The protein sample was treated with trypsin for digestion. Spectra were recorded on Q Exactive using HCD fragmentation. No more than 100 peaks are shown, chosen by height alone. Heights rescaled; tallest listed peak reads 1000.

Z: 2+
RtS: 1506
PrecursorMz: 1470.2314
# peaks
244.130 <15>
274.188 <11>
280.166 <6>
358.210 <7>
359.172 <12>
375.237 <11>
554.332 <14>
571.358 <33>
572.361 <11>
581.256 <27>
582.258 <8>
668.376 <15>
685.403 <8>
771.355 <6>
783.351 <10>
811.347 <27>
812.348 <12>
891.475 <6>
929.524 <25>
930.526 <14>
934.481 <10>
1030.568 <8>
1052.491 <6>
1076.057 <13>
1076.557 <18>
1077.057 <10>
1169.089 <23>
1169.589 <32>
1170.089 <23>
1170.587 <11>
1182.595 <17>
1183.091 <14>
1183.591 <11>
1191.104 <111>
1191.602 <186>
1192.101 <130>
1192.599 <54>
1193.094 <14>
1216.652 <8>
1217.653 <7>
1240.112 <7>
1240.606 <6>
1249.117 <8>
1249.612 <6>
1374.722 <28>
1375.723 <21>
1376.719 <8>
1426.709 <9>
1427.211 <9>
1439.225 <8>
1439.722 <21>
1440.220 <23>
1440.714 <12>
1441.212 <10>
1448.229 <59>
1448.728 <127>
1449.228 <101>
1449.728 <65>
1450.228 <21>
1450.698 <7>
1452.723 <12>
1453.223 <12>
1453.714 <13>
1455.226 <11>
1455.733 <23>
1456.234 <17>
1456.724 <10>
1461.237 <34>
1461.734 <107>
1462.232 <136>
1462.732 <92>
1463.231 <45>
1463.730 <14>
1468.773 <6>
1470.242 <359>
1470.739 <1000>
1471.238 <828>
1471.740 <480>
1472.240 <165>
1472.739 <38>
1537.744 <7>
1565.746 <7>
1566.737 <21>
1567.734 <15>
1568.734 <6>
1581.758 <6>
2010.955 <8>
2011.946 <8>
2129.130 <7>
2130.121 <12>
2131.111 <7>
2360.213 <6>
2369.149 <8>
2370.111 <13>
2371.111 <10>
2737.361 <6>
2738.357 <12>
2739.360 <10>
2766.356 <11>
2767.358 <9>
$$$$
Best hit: SGVISDTELQQALSNGTWTPFNPVTVR with a sodium ion in place of a proton (+21.982 Da); the site is not settled
Est. probability: 90%
Protein match: Programmed cell death protein 6 (PDCD6, O75340)
Residues: 40-66
Observed mass: 2938.448 Da
Ion assignments: 274.188 (y2) | 375.237 (y3) | 571.358 (y5) | 685.403 (y6) | 929.524 (y8) | 1030.568 (y9) | 1216.652 (y10) | 1374.722 (y12) | 2129.130 (y19) | 1426.709 (y26^2+) | 244.130 (b3) | 581.256 (b6) | 811.347 (b8) | 1052.491 (b10) | 1565.746 (b15) | 2010.955 (b19) | 358.210 (y3-NH3) | 554.332 (y5-NH3) | 668.376 (y6-NH3) | 1240.112 (y22-NH3^2+) | 783.351 (a8) | 1537.744 (a15) | 1461.237 (precursor-H2O^2+) | 1461.734 (precursor-NH3^2+) | 1470.242 (precursor^2+) | 359.172 (int. PFN) | 572.361 (y5 isotope) | 582.258 (b6 isotope) | 812.348 (b8 isotope) | 930.526 (y8 isotope) | 1217.653 (y10 isotope) | 1240.606 (y22-NH3^2+ isotope) | 1375.723 (y12 isotope) | 1376.719 (y12 2nd isotope) | 1427.211 (y26^2+ isotope) | 1462.232 (precursor-NH3^2+ isotope) | 1462.732 (precursor-NH3^2+ 2nd isotope) | 1463.231 (precursor-NH3^2+ 3rd isotope) | 1470.739 (precursor^2+ isotope) | 1471.238 (precursor^2+ 2nd isotope) | 1471.740 (precursor^2+ 3rd isotope) | 2011.946 (b19 isotope) | 2130.121 (y19 isotope) | 2131.111 (y19 2nd isotope)